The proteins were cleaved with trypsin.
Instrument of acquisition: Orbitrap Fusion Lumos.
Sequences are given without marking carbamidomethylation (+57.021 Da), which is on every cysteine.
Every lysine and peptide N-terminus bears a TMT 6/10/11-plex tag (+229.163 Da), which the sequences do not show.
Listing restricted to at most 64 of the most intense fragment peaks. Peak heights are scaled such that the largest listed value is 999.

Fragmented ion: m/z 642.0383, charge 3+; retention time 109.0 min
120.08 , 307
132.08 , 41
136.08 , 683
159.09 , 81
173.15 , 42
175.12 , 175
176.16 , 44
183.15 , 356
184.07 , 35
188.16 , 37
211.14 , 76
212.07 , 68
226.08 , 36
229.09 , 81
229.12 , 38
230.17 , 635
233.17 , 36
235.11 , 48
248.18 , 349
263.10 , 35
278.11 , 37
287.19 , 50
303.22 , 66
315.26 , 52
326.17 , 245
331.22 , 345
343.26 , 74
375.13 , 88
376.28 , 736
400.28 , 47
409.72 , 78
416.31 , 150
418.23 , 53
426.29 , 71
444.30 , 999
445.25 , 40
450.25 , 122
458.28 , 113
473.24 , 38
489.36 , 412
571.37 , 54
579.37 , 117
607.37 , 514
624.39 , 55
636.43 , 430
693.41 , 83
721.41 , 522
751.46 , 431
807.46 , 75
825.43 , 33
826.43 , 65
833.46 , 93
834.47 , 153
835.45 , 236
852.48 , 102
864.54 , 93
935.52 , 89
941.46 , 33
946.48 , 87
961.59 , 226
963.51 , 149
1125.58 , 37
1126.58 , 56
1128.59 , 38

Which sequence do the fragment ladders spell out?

The neutral mass of the precursor (m/z 642.0383, 3+) is 1923.093 Da.

y series, reading in from the C-terminus, initial value water plus a proton (19.018):
y1 376.28: +357.26 = K(+229.16)
y2 489.36: +113.08 = L/I
y3 636.43: +147.07 = F
y4 751.46: +115.03 = D
y5 864.54: +113.08 = L/I
y6 961.59: +97.05 = P
MH+ - last y ion: 962.51 = a gap that this step does not resolve

b series, read from the N-terminus, beginning at a proton (1.007):
b1 331.22: +330.21 = T with the terminal +229.16
b2 444.30: +113.08 = L/I
b3 607.37: +163.07 = Y
b4 721.41: +114.04 = N
b5 835.45: +114.04 = N
b6 963.51: +128.06 = Q

Match = TLYNNQPIDFLK, mass (calc.) = 1923.087 Da. The steps do not tell L from I, so the letters chosen there are not shown by the ladders.

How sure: 0.99
Interpreted peaks: 376.28 y1 +K, 489.36 y2 +L, 636.43 y3 +F, 751.46 y4 +D, 864.54 y5 +I, 961.59 y6 +P, 331.22 b1 +T, 444.30 b2 +L, 607.37 b3 +Y, 721.41 b4 +N, 835.45 b5 +N, 963.51 b6 +Q, 426.29 b2-H2O, 946.48 b6-NH3, 303.22 a1, 416.31 a2, 579.37 a3, 693.41 a4, 807.46 a5, 935.52 a6, 183.15 int(PI-CO), 211.14 int(PI), 229.09 int(NN), 229.12 int(ID), 235.11 int(DF-CO), 263.10 int(DF), 278.11 int(YN), 326.17 int(PID), 473.24 int(PIDF), 120.08 imm F, 136.08 imm Y, 230.17 intact tag